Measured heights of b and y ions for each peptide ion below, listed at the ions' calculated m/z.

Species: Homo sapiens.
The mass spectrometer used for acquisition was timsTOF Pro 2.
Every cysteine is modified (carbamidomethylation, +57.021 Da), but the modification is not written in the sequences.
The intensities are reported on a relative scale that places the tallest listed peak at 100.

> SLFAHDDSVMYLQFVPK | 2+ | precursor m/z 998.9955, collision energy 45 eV
1. [343.234, 74] (y3)
2. [556.288, 64] (b5)
3. [618.361, 66] (y5)
4. [731.445, 100] (y6)
5. [873.374, 39] (b8)
6. [894.508, 59] (y7)
7. [972.442, 74] (b9)
8. [1025.549, 49] (y8)
9. [1103.483, 70] (b10)
10. [1266.546, 47] (b11)

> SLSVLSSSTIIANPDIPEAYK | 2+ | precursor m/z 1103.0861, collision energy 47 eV
1. [310.176, 49] (y2)
2. [387.224, 53] (b4)
3. [500.308, 67] (b5)
4. [607.309, 100] (y5)
5. [674.372, 48] (b7)
6. [720.393, 29] (y6)
7. [761.404, 34] (b8)
8. [835.420, 48] (y7)
9. [862.452, 45] (b9)
10. [932.472, 47] (y8)
11. [975.536, 53] (b10)
12. [1046.515, 81] (y9)
13. [1088.620, 30] (b11)
14. [1117.552, 24] (y10)
15. [1159.657, 46] (b12)
16. [1230.636, 29] (y11)
17. [1273.700, 26] (b13)
18. [1343.721, 37] (y12)
19. [1444.768, 29] (y13)
20. [1531.800, 25] (y14)
21. [1598.864, 35] (b16)
22. [1618.832, 24] (y15)

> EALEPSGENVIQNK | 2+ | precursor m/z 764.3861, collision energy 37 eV
1. [314.171, 39] (b3)
2. [389.214, 45] (y3)
3. [443.214, 63] (b4)
4. [502.298, 42] (y4)
5. [627.298, 62] (b6)
6. [715.410, 20] (y6)
7. [844.452, 19] (y7)
8. [901.474, 20] (y8)
9. [988.506, 31] (y9)
10. [1085.559, 100] (y10)
11. [1139.558, 37] (b11)
12. [1214.601, 31] (y11)
13. [1267.616, 50] (b12)
14. [1327.685, 24] (y12)

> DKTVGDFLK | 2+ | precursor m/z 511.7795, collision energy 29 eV
1. [522.292, 75] (y4)
2. [678.382, 81] (y6)
3. [763.362, 100] (b7)
4. [779.430, 88] (y7)
5. [876.446, 45] (b8)

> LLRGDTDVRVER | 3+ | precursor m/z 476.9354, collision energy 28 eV
1. [227.175, 5] (b2)
2. [280.169, 45] (y4^2)
3. [329.703, 100] (y5^2)
4. [403.230, 11] (y3)
5. [437.741, 22] (y7^2)
6. [495.254, 11] (y8^2)
7. [523.765, 23] (y9^2)
8. [555.325, 25] (b5)
9. [627.844, 31] (b11^2)
10. [656.373, 11] (b6)
11. [771.400, 38] (b7)
12. [773.426, 16] (y6)
13. [870.468, 14] (b8)

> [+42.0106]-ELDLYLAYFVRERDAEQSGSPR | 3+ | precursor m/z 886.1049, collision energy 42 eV
1. [616.287, 23] (y11^2)
2. [676.319, 46] (b5)
3. [789.403, 60] (b6)
4. [817.406, 37] (y14^2)
5. [855.946, 100] (b13^2)
6. [913.460, 49] (b14^2)
7. [934.456, 19] (y16^2)
8. [990.998, 68] (y17^2)
9. [1149.556, 55] (b19^2)
10. [1269.640, 54] (b10)
11. [1387.667, 49] (y12)

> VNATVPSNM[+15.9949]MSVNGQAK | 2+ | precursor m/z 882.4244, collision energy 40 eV
1. [346.208, 6] (y3)
2. [386.203, 100] (b4)
3. [485.272, 36] (b5)
4. [1182.524, 50] (y11)
5. [1279.577, 78] (y12)
6. [1378.645, 57] (y13)

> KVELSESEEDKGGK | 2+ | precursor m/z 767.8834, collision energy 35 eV
1. [389.251, 99] (y4)
2. [633.320, 100] (y6)
3. [686.372, 82] (b6)
4. [849.395, 60] (y8)
5. [1031.489, 32] (b9)
6. [1065.469, 70] (y10)
7. [1274.611, 60] (b11)
8. [1307.596, 60] (y12)
9. [1406.665, 69] (y13)